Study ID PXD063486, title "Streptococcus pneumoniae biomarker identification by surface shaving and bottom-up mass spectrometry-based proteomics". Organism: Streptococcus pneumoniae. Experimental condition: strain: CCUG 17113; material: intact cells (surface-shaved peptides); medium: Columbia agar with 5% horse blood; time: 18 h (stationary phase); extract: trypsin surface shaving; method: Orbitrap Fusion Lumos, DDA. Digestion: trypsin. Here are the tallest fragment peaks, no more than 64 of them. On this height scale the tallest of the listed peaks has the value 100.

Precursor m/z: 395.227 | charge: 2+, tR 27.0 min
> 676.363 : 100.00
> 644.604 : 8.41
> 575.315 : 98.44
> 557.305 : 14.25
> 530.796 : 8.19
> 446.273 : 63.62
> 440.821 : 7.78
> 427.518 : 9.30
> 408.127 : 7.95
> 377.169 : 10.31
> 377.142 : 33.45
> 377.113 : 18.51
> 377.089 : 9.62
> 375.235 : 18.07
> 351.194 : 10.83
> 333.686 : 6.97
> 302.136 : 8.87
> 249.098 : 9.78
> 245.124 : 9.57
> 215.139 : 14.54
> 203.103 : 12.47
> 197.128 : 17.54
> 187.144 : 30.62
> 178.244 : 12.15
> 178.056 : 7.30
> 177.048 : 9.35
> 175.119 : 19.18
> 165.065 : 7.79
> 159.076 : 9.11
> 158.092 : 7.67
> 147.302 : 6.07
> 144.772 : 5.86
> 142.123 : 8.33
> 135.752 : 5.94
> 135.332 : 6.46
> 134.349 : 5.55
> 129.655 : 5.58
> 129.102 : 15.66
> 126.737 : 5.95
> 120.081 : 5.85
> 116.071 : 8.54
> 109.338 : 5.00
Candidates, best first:
1. ITEAISR	0.99
PTMs: none
Chemical formula: C33H60N10O12
Calculated monoisotopic mass: 788.4392 Da
Source protein: Peptidoglycan hydrolase PcsB (pcsB, A0A0H2US70)
Position in protein: 130-136
Taxon: Streptococcus pneumoniae
Neutral mass: 788.439 Da
Peptide ends: one end was not made by the enzyme
Explained peaks: 175.119 (y1); 375.235 (y3); 446.273 (y4); 575.315 (y5); 676.363 (y6); 215.139 (b2); 158.092 (y1-NH3); 245.124 (y2-NH3); 557.305 (y5-H2O); 197.128 (b2-H2O); 187.144 (a2); 302.136 (int TEA)